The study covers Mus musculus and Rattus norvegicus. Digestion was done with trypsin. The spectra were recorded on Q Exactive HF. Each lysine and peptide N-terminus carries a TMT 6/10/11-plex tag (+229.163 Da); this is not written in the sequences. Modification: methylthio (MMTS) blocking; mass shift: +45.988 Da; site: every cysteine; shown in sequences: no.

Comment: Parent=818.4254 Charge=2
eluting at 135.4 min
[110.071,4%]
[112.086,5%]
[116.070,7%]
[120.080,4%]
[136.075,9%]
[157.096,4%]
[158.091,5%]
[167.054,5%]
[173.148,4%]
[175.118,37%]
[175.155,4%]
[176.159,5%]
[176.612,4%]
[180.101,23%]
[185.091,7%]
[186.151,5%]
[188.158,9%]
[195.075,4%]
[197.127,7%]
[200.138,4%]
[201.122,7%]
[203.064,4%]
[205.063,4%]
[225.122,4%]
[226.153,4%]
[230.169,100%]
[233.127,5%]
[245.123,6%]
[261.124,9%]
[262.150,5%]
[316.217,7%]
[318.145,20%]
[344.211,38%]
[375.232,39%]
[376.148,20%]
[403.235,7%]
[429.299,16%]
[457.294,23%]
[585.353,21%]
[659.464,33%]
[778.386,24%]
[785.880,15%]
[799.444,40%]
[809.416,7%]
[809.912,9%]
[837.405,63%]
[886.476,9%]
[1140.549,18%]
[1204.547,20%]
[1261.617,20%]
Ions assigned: 175.118 is y1+, 262.150 is y2+, 375.232 is y3+, 837.405 is y7+, 344.211 is b1+, 457.294 is b2+, 585.353 is b3+, 799.444 is b5+, 886.476 is b6+, 1261.617 is b9+, 158.091 is y1-NH3+, 245.123 is y2-NH3+, 316.217 is a1+, 429.299 is a2+, 809.416 is prec-H2O++, 809.912 is prec-NH3++, 157.096 is int SP-CO, 185.091 is int SP, 201.122 is int IS, 203.064 is int DS, 233.127 is int PY-CO, 261.124 is int PY, 376.148 is int PYD, 112.086 is imm. R-NH3, 136.075 is imm. Y, 230.169 is intact tag
Peptide call: NIQVDSPYDISR
Confidence: high, 99%
Modified residues: only the fixed ones; Molecular formula: C68[13C]4H115N18[15N]O24; Monoisotopic mass: 1634.8467 Da; Precursor error: -6.4 ppm; Backbone bonds with an ion: 8 of 11; Observed mass: 1634.836 Da; Residues whose order the peaks leave open: V4-D5, P7-D9